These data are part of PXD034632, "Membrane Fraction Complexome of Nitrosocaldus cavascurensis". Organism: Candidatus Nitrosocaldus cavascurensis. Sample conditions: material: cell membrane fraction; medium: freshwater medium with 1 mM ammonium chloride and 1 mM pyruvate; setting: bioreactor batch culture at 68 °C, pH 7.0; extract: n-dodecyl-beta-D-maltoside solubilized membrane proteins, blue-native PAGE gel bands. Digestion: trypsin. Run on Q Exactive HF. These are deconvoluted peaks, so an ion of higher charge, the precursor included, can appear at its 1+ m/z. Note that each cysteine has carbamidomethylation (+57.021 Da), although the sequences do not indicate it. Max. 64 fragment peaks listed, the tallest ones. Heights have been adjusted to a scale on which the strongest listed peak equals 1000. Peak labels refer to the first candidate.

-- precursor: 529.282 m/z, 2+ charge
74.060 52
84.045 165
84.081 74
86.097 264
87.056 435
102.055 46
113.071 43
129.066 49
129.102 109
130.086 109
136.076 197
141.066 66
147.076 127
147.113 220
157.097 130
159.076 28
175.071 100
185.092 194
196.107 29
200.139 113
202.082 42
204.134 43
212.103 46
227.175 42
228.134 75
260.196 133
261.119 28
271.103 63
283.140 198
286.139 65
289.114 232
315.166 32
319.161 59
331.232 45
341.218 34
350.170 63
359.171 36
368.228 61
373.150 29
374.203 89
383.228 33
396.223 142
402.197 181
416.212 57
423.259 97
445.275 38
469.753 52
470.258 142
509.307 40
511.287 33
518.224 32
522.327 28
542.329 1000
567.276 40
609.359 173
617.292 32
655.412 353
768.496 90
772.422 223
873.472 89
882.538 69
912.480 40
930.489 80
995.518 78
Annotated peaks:
  147.11 y1
  260.20 y2
  423.26 y3
  522.33 y4
  609.36 y5
  772.42 y6
  873.47 y7
  930.49 y8
  185.09 b2
  286.14 b3
  129.10 y1-H2O
  130.09 y1-NH3
  912.48 y8-H2O
  518.22 b5-H2O
  617.29 b6-H2O
  157.10 a2
  350.17 YSV internal
  74.06 T immonium
  84.08 K-NH3 immonium
  86.10 L/I immonium
  136.08 Y immonium
Candidates:
1. (+26)-TGTYSVYIK | 0.80
Neutral mass: 1056.549 Da